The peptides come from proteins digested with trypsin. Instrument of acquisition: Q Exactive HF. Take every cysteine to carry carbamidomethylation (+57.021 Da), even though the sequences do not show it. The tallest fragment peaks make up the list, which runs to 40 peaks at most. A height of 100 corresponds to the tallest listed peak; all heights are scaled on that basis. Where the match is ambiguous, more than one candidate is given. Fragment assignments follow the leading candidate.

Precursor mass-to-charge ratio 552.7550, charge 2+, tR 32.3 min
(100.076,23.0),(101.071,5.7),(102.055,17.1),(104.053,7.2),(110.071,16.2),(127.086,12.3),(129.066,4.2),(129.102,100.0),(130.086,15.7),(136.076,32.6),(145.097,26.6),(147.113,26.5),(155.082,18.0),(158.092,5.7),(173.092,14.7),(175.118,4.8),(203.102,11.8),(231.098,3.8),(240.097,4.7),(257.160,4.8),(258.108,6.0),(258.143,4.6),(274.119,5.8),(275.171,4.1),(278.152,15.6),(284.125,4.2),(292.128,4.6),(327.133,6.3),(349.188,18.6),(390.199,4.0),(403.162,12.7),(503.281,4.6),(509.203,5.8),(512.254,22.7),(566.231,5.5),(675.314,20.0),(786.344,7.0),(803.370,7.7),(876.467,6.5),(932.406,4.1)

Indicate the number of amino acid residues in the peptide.
9 amino acid residues.

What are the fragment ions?
147.113,y1
278.152,y2
349.188,y3
512.254,y4
675.314,y5
803.370,y6
932.406,y7
173.092,b2
129.102,y1-H2O
130.086,y1-NH3
786.344,y6-NH3
155.082,b2-H2O
284.125,b3-H2O
145.097,a2
203.102,TE-CO internal
231.098,TE internal
240.097,EQ-H2O internal
258.108,EQ internal
292.128,QY internal
327.133,YY internal
101.071,imm. Q
102.055,imm. E
104.053,imm. M
136.076,imm. Y

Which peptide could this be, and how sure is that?
  ATEQYYAMK, 99%

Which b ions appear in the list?
b2.

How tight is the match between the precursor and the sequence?
Calculation gives m/z 552.7551, hence an error of -0.3 ppm.